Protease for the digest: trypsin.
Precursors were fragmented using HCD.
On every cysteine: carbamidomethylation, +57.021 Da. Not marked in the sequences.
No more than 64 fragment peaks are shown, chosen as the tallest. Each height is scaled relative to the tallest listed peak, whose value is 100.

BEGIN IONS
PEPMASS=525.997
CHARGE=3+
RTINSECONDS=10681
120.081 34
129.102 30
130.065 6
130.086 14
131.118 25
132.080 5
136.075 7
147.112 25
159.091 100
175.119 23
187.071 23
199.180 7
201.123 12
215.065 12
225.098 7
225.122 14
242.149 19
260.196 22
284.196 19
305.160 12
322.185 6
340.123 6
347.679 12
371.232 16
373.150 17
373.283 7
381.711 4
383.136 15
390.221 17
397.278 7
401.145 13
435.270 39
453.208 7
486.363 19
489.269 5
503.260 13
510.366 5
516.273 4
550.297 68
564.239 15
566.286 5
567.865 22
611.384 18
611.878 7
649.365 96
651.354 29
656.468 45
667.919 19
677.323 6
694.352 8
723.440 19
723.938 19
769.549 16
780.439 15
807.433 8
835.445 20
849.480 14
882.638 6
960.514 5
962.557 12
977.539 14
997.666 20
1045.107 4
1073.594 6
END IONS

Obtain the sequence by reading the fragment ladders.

Neutral mass 1574.969 Da (precursor m/z 525.997, 3+).

y ladder, starting at 19.018 for water plus a proton, read from the C-terminus:
y1 147.112: +128.094 = K
y2 260.196: +113.084 = L/I
y3 373.283: +113.087 = L/I
y4 486.363: +113.080 = L/I
y6 656.468: +170.105 = a mass that would fit A + V, or G + L/I
y7 769.549: +113.081 = L/I
y8 882.638: +113.089 = L/I
y9 997.666: +115.028 = D
Intact peptide (MH+) less the final y ion: 578.31 = a gap, not read here

Take a proton (1.007) as the start and read the b series from the N-terminus:
b2 242.149: +241.142 = a mass that would fit L/I + Q
b ion 694.352: +452.203 = a gap, not read here
b ion 807.433: +113.081 = L/I
b ion 977.539: +170.106 = a mass that would fit A + V, or G + L/I

From b 242.149, y 997.666 and the neutral mass: 337.17 = a gap, not read here
From b 977.539, y 656.468 and the neutral mass: 57.02 = G
From b 977.539, y 486.363 and the neutral mass: 113.08 = L/I

From these steps alone: <gap 241.142><gap 337.17>DLLGLLLLK. Read L as L or I.

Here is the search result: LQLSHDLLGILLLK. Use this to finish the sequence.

The gap of 241.142 is LQ, calculated 241.143.
The gap of 337.17 is LSH, calculated 337.175.
The peptide's calculated mass is 1574.976 Da.

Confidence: 0.99
Fragment annotation:
147.11	y1
260.20	y2
373.28	y3
486.36	y4
656.47	y6
769.55	y7
882.64	y8
997.67	y9
567.87	y10++
611.38	y11++
667.92	y12++
242.15	b2
694.35	b6
347.68	b6++
807.43	b7
977.54	b9
489.27	b9++
129.10	y1-H2O
130.09	y1-NH3
723.44	y13-NH3++
225.12	b2-NH3
677.32	b6-NH3
960.51	b9-NH3
1073.59	b10-NH3
284.20	internal LLG
340.12	internal SHD
397.28	internal LLGI
453.21	internal LSHD
723.94	y13-NH3++ M+1